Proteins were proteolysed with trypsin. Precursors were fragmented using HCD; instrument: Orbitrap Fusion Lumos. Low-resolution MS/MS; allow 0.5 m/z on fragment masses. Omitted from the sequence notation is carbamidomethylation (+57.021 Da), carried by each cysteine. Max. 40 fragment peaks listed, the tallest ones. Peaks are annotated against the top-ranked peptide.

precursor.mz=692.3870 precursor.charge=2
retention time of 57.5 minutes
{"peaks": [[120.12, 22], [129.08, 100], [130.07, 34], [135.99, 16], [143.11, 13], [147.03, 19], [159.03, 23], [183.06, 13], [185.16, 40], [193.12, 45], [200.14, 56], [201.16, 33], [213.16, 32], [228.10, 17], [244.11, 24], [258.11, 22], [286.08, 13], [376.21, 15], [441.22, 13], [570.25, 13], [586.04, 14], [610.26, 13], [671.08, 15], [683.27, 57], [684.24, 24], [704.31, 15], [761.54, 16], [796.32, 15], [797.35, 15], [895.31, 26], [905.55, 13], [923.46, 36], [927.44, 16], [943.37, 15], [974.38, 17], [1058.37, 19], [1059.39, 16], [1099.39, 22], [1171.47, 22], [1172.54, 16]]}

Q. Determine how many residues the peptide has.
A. 12 residues long.

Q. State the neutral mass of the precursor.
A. The neutral mass is 1382.759 Da, from (m/z − 1.00728) × 2.

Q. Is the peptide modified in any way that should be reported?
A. No, nothing to report.

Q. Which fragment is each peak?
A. 147.03 is y1 +K; 586.04 is y5; 796.32 is y7 +IP; 943.37 is y8 +F; 1058.37 is y9 +D; 1171.47 is y10 +L; 213.16 is b2 +IV; 441.22 is b4 +LD; 129.08 is y1-H2O; 570.25 is b5-H2O; 895.31 is b8-NH3; 185.16 is a2; 120.12 is immonium F; 1059.39 is y9 M+1; 1172.54 is y10 M+1

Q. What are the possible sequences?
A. IVLDFIPNHTSK
How sure: confident
Could also be: -

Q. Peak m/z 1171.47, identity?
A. Assignment for m/z 1171.47: y10, i.e. the last 10 residues (LDFIPNHTSK), charge 1+.